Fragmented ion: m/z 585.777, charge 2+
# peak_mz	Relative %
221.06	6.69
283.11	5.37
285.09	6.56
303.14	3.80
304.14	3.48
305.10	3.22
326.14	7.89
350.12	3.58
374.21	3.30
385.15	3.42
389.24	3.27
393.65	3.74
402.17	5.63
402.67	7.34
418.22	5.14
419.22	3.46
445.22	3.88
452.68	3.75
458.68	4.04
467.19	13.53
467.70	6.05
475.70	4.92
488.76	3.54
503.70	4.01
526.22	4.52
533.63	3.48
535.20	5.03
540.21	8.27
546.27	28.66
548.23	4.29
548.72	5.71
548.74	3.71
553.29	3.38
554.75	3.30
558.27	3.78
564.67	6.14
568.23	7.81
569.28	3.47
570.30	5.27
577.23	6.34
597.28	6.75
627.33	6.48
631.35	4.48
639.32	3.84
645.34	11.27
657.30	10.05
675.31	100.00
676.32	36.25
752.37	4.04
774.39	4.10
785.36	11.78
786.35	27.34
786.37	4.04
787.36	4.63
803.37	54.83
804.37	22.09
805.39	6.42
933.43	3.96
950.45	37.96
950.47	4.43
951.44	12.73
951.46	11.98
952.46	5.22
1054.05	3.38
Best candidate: GYFQEEIER
ID confidence: 99%
PTMs: none
Elemental formula: C52H75N13O18
Bonds covered: 5 of 8
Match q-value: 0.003
Residues the ladder does not order: G1-Y2, E6-I7, E8-R9
Annotation:
221.06: b2
304.14: y2
350.12: b3-H2O
402.17: y6^2+
467.19: y7-H2O^2+ or y7-NH3^2+
475.70: y7^2+
546.27: y4
597.28: a5
657.30: y5-H2O
675.31: y5
676.32: y5 M+1
785.36: y6-H2O
786.35: y6-NH3
803.37: y6
804.37: y6 M+1
933.43: y7-NH3
950.45: y7

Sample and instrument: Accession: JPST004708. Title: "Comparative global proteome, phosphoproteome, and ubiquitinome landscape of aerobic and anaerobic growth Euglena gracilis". Organism(s): Euglena gracilis. Experimental condition: strain: NIES-48; material: cells; treatment: anaerobic (sealed, dark, no shaking, 2 days); medium: nitrogen-free modified Cramer-Myers medium pH 3.5; extract: K-epsilon-GG ubiquitin remnant peptide enrichment; method: timsTOF HT, 60 min gradient, DDA. Enzymatic digestion was performed using trypsin. The fragment scans are low resolution (about ±0.5 m/z).